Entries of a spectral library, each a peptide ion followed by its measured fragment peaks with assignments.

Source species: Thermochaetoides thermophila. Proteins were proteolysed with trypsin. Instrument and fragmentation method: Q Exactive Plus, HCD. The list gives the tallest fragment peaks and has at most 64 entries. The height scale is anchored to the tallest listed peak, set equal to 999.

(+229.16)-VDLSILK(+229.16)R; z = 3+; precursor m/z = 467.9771
112.087 26 = imm R-NH3
158.092 23 = y(1)-NH3
173.149 24
173.463 44
173.472 35
175.119 276 = y(1)
230.170 261 = intact tag
301.243 35 = a(1)
329.238 62 = b(1)
365.237 31
376.275 35
386.260 37
423.291 21 = y(5)^2+
444.264 489 = b(2)
453.968 26
457.973 29
461.974 66 = parent-H2O^3+
471.351 38 = internal LK(+229.16)
472.345 46
473.324 42
479.331 30
479.833 643 = y(6)^2+
515.349 165 = y(2)-NH3
537.347 111 = y(7)^2+
557.348 155 = b(3)
585.427 62
586.881 99
600.410 55
613.891 36
614.406 220 = b(7)^2+
615.395 138
622.399 133
622.900 520
623.402 568
623.904 737
624.404 999
626.370 95 = b(4)-H2O
628.433 209 = y(3)-NH3
635.360 23
637.401 22
637.902 30
638.401 41
638.904 43
644.380 371 = b(4)
653.413 27
729.468 36 = a(5)
739.454 38 = b(5)-H2O
741.519 29 = y(4)-NH3
757.464 147 = b(5)
764.400 20
801.533 25
802.534 25
803.541 33
804.542 53
828.551 37 = y(5)-NH3
845.577 35 = y(5)
870.548 69 = b(6)
887.576 36
919.570 23
1056.662 24 = y(7)-NH3
1073.686 55 = y(7)
1087.670 52
1091.683 73
1093.681 95
Chance of being right: 0.99

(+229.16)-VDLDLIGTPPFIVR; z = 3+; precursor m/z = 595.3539
120.080 68 = imm F
136.075 38
159.076 25 = internal GT
159.091 135
171.112 24 = internal IG
173.461 38
173.471 108
175.119 92 = y(1)
210.123 39
230.169 79 = intact tag
238.118 29
245.128 22 = internal PF
248.180 57
279.133 43
316.199 47 = y(5)^2+
323.192 33
329.237 39 = b(1)
343.254 24
355.068 34
357.066 79
364.725 179 = y(6)^2+
376.274 149
433.297 23
434.754 42 = y(8)-H2O^2+
444.264 89 = b(2)
447.312 28
455.264 24 = internal PPFI
473.326 30
489.356 45
531.333 45
534.339 42 = y(4)
548.325 33 = y(10)-NH3^2+
557.349 55 = b(3)
610.375 30
631.392 280 = y(5)
645.376 200
671.374 46
672.376 999 = b(4)
711.418 42 = y(6)-NH3
718.908 26
719.410 31 = y(13)-H2O^2+
720.387 42
728.444 503 = y(6)
741.470 63
757.466 77 = a(5)
779.385 25
784.456 31
785.459 851 = b(5)
814.418 24
829.492 77 = y(7)
842.487 30
848.508 35
855.513 129
868.503 191 = y(8)-H2O
886.513 473 = y(8)
898.544 112 = b(6)
955.565 102 = b(7)
961.527 31
981.588 50 = y(9)-H2O
999.601 61 = y(9)
1012.590 25
1038.598 27 = b(8)-H2O
1041.591 23
1057.617 22
Chance of being right: 0.99

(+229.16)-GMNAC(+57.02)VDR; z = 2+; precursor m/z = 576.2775
112.087 73 = imm R-NH3
133.043 138 = imm C(cam)
158.092 96 = y(1)-NH3
173.149 54
173.471 71
175.119 915 = y(1)
230.170 466 = intact tag
248.180 468
273.119 114 = y(2)-NH3
287.191 79 = b(1)
310.672 57
367.228 97
376.276 61
418.231 85 = b(2)
463.307 168
480.314 62
524.302 152
524.802 229
530.772 90
532.274 204 = b(3)
533.823 70
547.821 77
549.335 57
555.267 60
560.261 55
562.375 126
565.531 115
565.781 64
567.273 87 = parent-H2O^2+
567.765 116 = parent-NH3^2+
569.343 114
570.677 142
571.011 68
583.338 125
603.311 340 = b(4)
620.281 65 = y(5)
624.368 73
631.298 93
632.873 75
633.420 67
672.333 114
680.912 102
685.897 53
734.326 69 = y(6)
735.345 131 = a(5)
740.438 231
746.322 97 = b(5)-NH3
749.443 153
763.341 443 = b(5)
778.453 53
784.963 139
785.461 420
785.962 454
786.966 582
834.418 60 = a(6)
862.411 129 = b(6)
865.363 70 = y(7)
906.358 53
922.387 217
931.540 112
977.438 695 = b(7)
979.405 59
993.419 331
994.421 999
Chance of being right: 0.99

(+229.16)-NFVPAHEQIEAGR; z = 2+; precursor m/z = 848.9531
110.071 25 = imm H
123.060 27
173.149 26
173.466 83
175.118 46 = y(1)
230.170 117 = intact tag
232.140 19 = y(2)
248.180 42
303.176 113 = y(3)
316.217 43 = a(1)
344.212 202 = b(1)
432.218 25 = y(4)
448.253 25 = b(6)^2+
463.285 137 = a(2)
470.234 15 = y(8)^2+
490.275 23
491.280 447 = b(2)
512.773 49 = b(7)^2+
521.287 17
554.278 31 = y(10)^2+
562.354 146 = a(3)
562.803 25
563.258 24 = internal PAHEQ
576.802 130 = b(8)^2+
589.345 22
590.348 498 = b(3)
619.346 27
633.344 37 = b(9)^2+
673.361 85 = y(6)
676.341 23 = internal PAHEQI
697.865 61 = b(10)^2+
730.443 20 = a(5)
733.385 32 = b(11)^2+
758.438 70 = b(5)
802.404 51 = y(7)
805.382 27
818.932 20
839.947 48 = parent-H2O^2+
840.438 190 = parent-NH3^2+
876.420 24
895.499 48 = b(6)
922.442 15 = y(8)-NH3
933.438 17
939.464 57 = y(8)
951.453 19
1010.499 40 = y(9)
1024.536 32 = b(7)
1047.520 18
1090.529 56 = y(10)-NH3
1107.551 999 = y(10)
1152.595 30 = b(8)
1206.620 137 = y(11)
1265.677 15 = b(9)
1353.686 99 = y(12)
1394.718 23 = b(10)
1450.695 16
1467.730 74
1522.767 19 = b(12)
1524.752 29
1525.744 33
1539.775 35
1540.771 55
1541.777 147
1542.775 329
Chance of being right: 0.99